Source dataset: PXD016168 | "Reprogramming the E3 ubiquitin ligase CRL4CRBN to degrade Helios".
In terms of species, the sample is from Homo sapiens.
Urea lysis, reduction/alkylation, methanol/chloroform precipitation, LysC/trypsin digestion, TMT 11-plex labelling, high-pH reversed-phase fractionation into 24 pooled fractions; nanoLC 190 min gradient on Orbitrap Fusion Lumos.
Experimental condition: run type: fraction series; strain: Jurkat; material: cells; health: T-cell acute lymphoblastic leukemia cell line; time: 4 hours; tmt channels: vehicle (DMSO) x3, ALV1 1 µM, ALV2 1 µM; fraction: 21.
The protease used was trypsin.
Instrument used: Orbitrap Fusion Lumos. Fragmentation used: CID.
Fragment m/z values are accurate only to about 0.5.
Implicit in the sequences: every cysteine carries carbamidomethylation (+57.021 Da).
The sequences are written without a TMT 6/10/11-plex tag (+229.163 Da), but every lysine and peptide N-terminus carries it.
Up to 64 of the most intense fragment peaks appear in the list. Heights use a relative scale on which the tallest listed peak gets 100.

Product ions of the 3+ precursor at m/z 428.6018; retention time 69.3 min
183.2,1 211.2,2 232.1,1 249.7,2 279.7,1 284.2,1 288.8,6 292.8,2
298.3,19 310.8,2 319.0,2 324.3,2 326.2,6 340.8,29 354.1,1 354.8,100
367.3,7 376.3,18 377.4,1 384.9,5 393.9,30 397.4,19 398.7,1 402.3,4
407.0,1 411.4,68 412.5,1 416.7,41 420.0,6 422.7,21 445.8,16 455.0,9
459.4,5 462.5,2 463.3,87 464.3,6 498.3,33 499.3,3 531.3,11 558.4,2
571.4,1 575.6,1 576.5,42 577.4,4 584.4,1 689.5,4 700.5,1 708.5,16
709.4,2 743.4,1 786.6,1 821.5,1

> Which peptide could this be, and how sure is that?
HMPLLSK
P(correct): 0.99
Also possible: nothing close

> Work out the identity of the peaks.
b2^2 249.7 | y3^2 288.8 | b3^2 298.3 | b4^2 354.8 | b1 367.3 | y1 376.3 | y1 13C 377.4 | y5-18^2 384.9 | y5^2 393.9 | b5-18^2 402.3 | b5^2 411.4 | parent-18^3 422.7 | b6-18^2 445.8 | b6^2 455.0 | y6^2 459.4 | y2 463.3 | y2 13C 464.3 | b2 498.3 | b2 13C 499.3 | y3-18 558.4 | y3 576.5 | y4 689.5 | b4 708.5 | b4 13C 709.4 | y5 786.6 | b5 821.5

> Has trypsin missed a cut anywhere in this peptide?
Count: 0.

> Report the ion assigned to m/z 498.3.
The peak at m/z 498.3 is the ion b2, which here means the first 2 residues (HM), charge 1+.

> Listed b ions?
b1, b2, b3, b4, b5 and b6.

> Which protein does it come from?
Lysine-specific demethylase 2B (KDM2B, Q8NHM5), residues 1236 to 1242.